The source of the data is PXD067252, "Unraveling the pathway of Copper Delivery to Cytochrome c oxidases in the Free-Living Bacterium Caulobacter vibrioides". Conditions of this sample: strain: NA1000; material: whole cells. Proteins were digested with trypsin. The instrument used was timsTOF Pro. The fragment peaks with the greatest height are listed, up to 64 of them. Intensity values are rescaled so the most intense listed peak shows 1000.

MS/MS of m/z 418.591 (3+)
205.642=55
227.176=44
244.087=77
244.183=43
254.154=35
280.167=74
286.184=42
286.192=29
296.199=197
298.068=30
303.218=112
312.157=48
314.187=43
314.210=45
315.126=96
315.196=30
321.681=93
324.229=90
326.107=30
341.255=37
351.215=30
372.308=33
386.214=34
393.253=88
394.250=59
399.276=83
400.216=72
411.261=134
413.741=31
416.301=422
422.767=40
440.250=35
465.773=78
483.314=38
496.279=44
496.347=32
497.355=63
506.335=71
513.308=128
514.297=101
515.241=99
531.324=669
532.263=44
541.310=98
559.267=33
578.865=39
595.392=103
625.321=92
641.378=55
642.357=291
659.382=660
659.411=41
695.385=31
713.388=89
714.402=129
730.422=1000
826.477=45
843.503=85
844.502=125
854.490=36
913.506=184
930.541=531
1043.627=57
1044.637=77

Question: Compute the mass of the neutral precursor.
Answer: 1252.751 Da, obtained as 3 × (m/z − 1.00728).

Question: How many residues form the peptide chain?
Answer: The peptide has 11 residues.

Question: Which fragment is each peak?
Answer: y2 +KR 303.218 | y3 +I 416.301 | y4 +D 531.324 | y5 +Q 659.382 | y6 +A 730.422 | y7 +L 843.503 | y8 +S 930.541 | y8++ 465.773 | y9 +I 1043.627 | y10++ +L 578.865 | b3 +PLI 324.229 | b4 +S 411.261 | b6 +LA 595.392 | y2-NH3 286.184 | y3-NH3 399.276 | y4-H2O 513.308 | y4-NH3 514.297 | y5-H2O 641.378 | y5-NH3 642.357 | y5-NH3++ 321.681 | y6-NH3 713.388 | y7-NH3 826.477 | y7-NH3++ 413.741 | y8-NH3 913.506 | b4-H2O 393.253 | b5-H2O 506.335 | internal LI 227.176 | internal LIS-H2O 296.199 | internal LIS 314.210

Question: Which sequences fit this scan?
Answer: PLISLAQDIKR
Confidence: 0.99
Competing matches: n/a

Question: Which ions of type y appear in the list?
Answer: y2, y3, y4, y5, y6, y7, y8, y9 and y10.